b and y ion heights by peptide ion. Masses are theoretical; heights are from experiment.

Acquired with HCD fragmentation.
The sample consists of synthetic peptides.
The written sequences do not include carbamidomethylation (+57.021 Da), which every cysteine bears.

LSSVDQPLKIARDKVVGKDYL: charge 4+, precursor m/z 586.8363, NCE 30
132.102:21 "y1"
201.123:29 "b2"
295.165:12 "y2"
538.287:3 "y4"
572.345:8 "y15³⁺"
595.309:6 "y5"
615.031:6 "y16³⁺"
632.356:5 "y11²⁺"
653.374:21 "y17³⁺"
686.397:18 "y18³⁺"
688.898:5 "y12²⁺"
694.377:6 "y6"
715.407:88 "y19³⁺"
738.414:10 "b20³⁺"
744.418:100 "y20³⁺"
752.946:4 "y13²⁺"
809.488:3 "y14²⁺"
858.014:30 "y15²⁺"
921.540:2 "y8"
922.044:3 "y16²⁺"
979.557:14 "y17²⁺"

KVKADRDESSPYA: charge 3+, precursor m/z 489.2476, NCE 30
228.171:2 "b2"
253.118:5 "y2"
350.171:3 "y3"
356.266:1 "b3"
407.233:1 "b7²⁺"
471.754:1 "b8²⁺"
515.270:3 "b9²⁺"
558.786:100 "b10²⁺"
607.312:27 "b11²⁺"
688.844:33 "b12²⁺"
813.458:1 "b7"
1116.564:1 "b10"

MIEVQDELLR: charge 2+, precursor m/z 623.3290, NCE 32
175.119:10 "y1"
245.132:40 "b2"
288.203:5 "y2"
374.174:26 "b3"
387.211:1 "y6²⁺"
401.287:8 "y3"
436.745:1 "y7²⁺"
473.243:2 "b4"
530.330:18 "y4"
557.809:1 "y9²⁺"
645.357:24 "y5"
773.415:48 "y6"
845.371:1 "b7"
872.484:48 "y7"
1001.526:100 "y8"
1114.610:10 "y9"

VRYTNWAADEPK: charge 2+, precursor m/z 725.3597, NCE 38
147.113:25 "y1"
244.166:94 "y2"
256.177:8 "b2"
410.709:4 "b6²⁺"
446.227:2 "b7²⁺"
488.235:5 "y4"
559.272:2 "y5"
630.309:4 "y6"
634.331:14 "b5"
816.389:2 "y7"
820.410:11 "b6"
891.447:10 "b7"
962.484:9 "b8"
1077.511:100 "b9"
1206.554:27 "b10"

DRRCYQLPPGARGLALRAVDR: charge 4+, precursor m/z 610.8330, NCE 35
175.119:100 "y1"
195.111:1 "y3²⁺"
214.622:2 "b3²⁺"
272.135:3 "b2"
290.146:1 "y2"
294.637:2 "b4²⁺"
376.169:3 "b5²⁺"
389.214:1 "y3"
428.236:1 "b3"
440.198:7 "b6²⁺"
451.269:1 "y13³⁺"
460.251:3 "y4"
483.620:9 "y14³⁺"
485.793:2 "y9²⁺"
490.918:3 "b12³⁺"
496.740:4 "b7²⁺"
521.314:1 "y15³⁺"
545.267:2 "b8²⁺"
564.001:1 "y16³⁺"
618.355:1 "y17³⁺"
622.304:1 "b10²⁺"
657.822:1 "b11²⁺"
661.027:1 "b17³⁺"
671.699:1 "y18³⁺"
676.399:1 "y13²⁺"
717.729:11 "b19³⁺"
723.732:2 "y19³⁺"
724.926:2 "y14²⁺"
756.071:12 "b20³⁺"

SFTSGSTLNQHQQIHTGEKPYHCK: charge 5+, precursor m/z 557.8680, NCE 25
147.113:5 "y1"
235.108:47 "b2"
307.143:4 "y2"
336.155:12 "b3"
352.663:3 "y5²⁺"
444.202:3 "y3"
560.266:8 "y9²⁺"
588.286:7 "y14³⁺"
628.796:5 "y10²⁺"
630.972:4 "y15³⁺"
651.973:4 "b18³⁺"
668.987:24 "y16³⁺"
685.338:6 "y11²⁺"
704.318:8 "y5"
706.681:13 "y17³⁺"
740.364:25 "y18³⁺"
749.367:5 "y12²⁺"
769.375:25 "y19³⁺"
788.382:100 "y20³⁺"
817.393:26 "y21³⁺"

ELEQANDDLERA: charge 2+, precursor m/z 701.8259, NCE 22
243.134:35 "b2"
246.156:31 "y2"
372.177:24 "b3"
375.199:29 "y3"
416.693:1 "y7²⁺"
452.212:2 "y8²⁺"
488.283:19 "y4"
500.235:18 "b4"
516.241:35 "y9²⁺"
571.272:26 "b5"
580.763:55 "y10²⁺"
603.310:22 "y5"
637.305:8 "y11²⁺"
657.302:17 "b11²⁺"
685.315:6 "b6"
718.337:44 "y6"
800.342:4 "b7"
832.380:100 "y7"
903.417:92 "y8"
915.369:3 "b8"
1028.453:2 "b9"
1031.475:45 "y9"
1157.496:3 "b10"
1160.518:28 "y10"